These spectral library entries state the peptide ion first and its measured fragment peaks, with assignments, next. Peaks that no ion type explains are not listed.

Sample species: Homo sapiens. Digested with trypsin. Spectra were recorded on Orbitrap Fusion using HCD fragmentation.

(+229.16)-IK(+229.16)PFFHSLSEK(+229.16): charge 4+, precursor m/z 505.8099
546.352 Th, 100 = b_5++
472.819 Th, 69 = b_4++
592.348 Th, 61 = y_3+
376.274 Th, 30 = y_1+
230.169 Th, 28 = whole tag
120.080 Th, 26 = immonium F
350.758 Th, 23 = b_2++
705.432 Th, 20 = y_4+
792.463 Th, 20 = y_5+
173.128 Th, 16 = internal SL-CO
439.267 Th, 12 = b_7+++
614.881 Th, 8 = b_6++
410.258 Th, 6 = b_6+++
343.253 Th, 6 = b_1+
201.123 Th, 5 = internal SL
487.308 Th, 5 = y_2-H2O+
501.557 Th, 4 = p-NH3++++
774.449 Th, 4 = y_5-H2O+
225.098 Th, 4 = internal HS
649.395 Th, 3 = b_7-H2O++
315.258 Th, 3 = a_1+
574.340 Th, 3 = y_3-H2O+
501.304 Th, 3 = p-H2O++++
How sure: 0.99

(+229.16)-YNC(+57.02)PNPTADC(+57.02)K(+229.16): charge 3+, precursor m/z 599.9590
230.170 Th, 100 = whole tag
667.305 Th, 88 = b_3+
507.275 Th, 75 = b_2+
536.305 Th, 70 = y_2+
722.370 Th, 58 = y_4+
639.310 Th, 57 = a_3+
878.400 Th, 52 = b_5+
651.332 Th, 47 = y_3+
376.275 Th, 44 = y_1+
133.043 Th, 38 = immonium C(cam)
393.233 Th, 38 = b_1+
212.103 Th, 31 = internal PN
920.467 Th, 28 = y_6+
171.112 Th, 26 = internal PT-CO
823.418 Th, 25 = y_5+
850.407 Th, 19 = a_5+
181.095 Th, 14 = internal PT-H2O
199.107 Th, 13 = internal PT
479.280 Th, 12 = a_2+
How sure: 0.99

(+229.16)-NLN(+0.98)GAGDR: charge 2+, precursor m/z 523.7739
475.225 Th, 100 = y_5+
175.118 Th, 79 = y_1+
572.325 Th, 45 = b_3+
230.170 Th, 34 = whole tag
344.212 Th, 32 = b_1+
590.250 Th, 23 = y_6+
629.343 Th, 17 = b_4+
158.092 Th, 17 = y_1-NH3+
457.293 Th, 17 = b_2+
872.422 Th, 16 = b_7+
330.140 Th, 12 = y_3-NH3+
429.301 Th, 11 = a_2+
700.383 Th, 9 = b_5+
316.217 Th, 9 = a_1+
458.198 Th, 9 = y_5-NH3+
273.118 Th, 7 = y_2-NH3+
573.220 Th, 7 = y_6-NH3+
757.396 Th, 7 = b_6+
703.335 Th, 6 = y_7+
401.175 Th, 5 = y_4-NH3+
672.382 Th, 5 = a_5+
514.772 Th, 4 = p-H2O++
418.203 Th, 4 = y_4+
555.297 Th, 3 = b_3-NH3+
How sure: 0.99

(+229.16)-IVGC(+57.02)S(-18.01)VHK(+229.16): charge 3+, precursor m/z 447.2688
376.274 Th, 100 = y_1+
230.169 Th, 78 = whole tag
343.253 Th, 68 = b_1+
257.170 Th, 67 = y_2++
513.332 Th, 57 = y_2+
442.322 Th, 45 = b_2+
728.393 Th, 41 = b_5+
499.344 Th, 37 = b_3+
133.043 Th, 27 = immonium C(cam)
681.419 Th, 26 = y_4+
315.258 Th, 19 = a_1+
631.380 Th, 15 = a_4+
659.368 Th, 9 = b_4+
332.701 Th, 9 = y_4-NH3++
827.466 Th, 8 = b_6+
664.389 Th, 6 = y_4-NH3+
612.394 Th, 5 = y_3+
414.324 Th, 4 = a_2+
How sure: 0.90

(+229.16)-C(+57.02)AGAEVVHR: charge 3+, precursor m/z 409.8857
230.170 Th, 100 = whole tag
518.258 Th, 68 = b_3+
175.118 Th, 60 = y_1+
390.200 Th, 54 = b_1+
312.177 Th, 35 = y_2+
718.339 Th, 35 = b_5+
589.291 Th, 34 = b_4+
510.312 Th, 28 = y_4+
561.304 Th, 21 = a_4+
461.238 Th, 20 = b_2+
639.355 Th, 17 = y_5+
295.151 Th, 13 = y_2-NH3+
362.205 Th, 13 = a_1+
621.350 Th, 13 = y_5-H2O+
690.344 Th, 9 = a_5+
237.133 Th, 7 = internal VH
158.092 Th, 7 = y_1-NH3+
156.592 Th, 6 = y_2++
How sure: 0.99

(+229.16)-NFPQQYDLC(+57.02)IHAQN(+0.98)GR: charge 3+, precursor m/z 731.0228
491.281 Th, 100 = b_2+
230.170 Th, 95 = whole tag
232.140 Th, 94 = y_2+
136.075 Th, 49 = immonium Y
175.119 Th, 46 = y_1+
716.392 Th, 39 = b_4+
546.262 Th, 31 = y_5+
683.320 Th, 31 = y_6+
344.212 Th, 29 = b_1+
347.167 Th, 26 = y_3+
1122.538 Th, 24 = b_7+
844.446 Th, 23 = b_5+
463.286 Th, 21 = a_2+
133.043 Th, 19 = immonium C(cam)
226.118 Th, 18 = internal PQ
342.164 Th, 17 = y_6++
956.430 Th, 16 = y_8+
158.092 Th, 16 = y_1-NH3+
How sure: 0.99